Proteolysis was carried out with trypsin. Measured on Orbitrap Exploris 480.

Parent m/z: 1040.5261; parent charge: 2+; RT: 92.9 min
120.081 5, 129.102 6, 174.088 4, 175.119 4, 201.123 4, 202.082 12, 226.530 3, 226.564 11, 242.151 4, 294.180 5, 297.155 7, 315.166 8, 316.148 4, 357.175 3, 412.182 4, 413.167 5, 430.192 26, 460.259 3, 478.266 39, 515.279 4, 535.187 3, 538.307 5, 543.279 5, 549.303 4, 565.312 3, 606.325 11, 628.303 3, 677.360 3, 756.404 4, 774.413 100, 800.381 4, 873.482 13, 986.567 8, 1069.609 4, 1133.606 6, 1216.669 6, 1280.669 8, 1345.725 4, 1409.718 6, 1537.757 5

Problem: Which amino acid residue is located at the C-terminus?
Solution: Lysine (K)

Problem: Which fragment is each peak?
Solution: 294.180: y2, 478.266: y4, 549.303: y5, 606.325: y6, 677.360: y7, 774.413: y8, 873.482: y9, 986.567: y10, 1133.606: y11, 1280.669: y12, 1409.718: y13, 1537.757: y14, 202.082: b2, 315.166: b3, 430.192: b4, 543.279: b5, 800.381: b7, 129.102: y1-H2O, 460.259: y4-H2O, 756.404: y8-H2O, 1069.609: y11-CH4SO, 1216.669: y12-CH4SO, 297.155: b3-H2O, 412.182: b4-H2O, 413.167: b4-NH3, 174.088: a2, 515.279: a5, 201.123: int. SL, 242.151: int. IQ, 316.148: int. SLD, 357.175: int. DIQ, 120.081: immonium F

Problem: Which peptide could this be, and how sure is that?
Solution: NSLDIQEFM[Oxidation]LVPAGAPSFK (confidence 0.99)

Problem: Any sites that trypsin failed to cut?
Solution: None were missed.

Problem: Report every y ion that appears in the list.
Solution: y2, y4, y5, y6, y7, y8, y9, y10, y11, y12, y13 and y14.

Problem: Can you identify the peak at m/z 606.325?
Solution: m/z 606.325, ion y6, the last 6 residues (GAPSFK), charge 1+.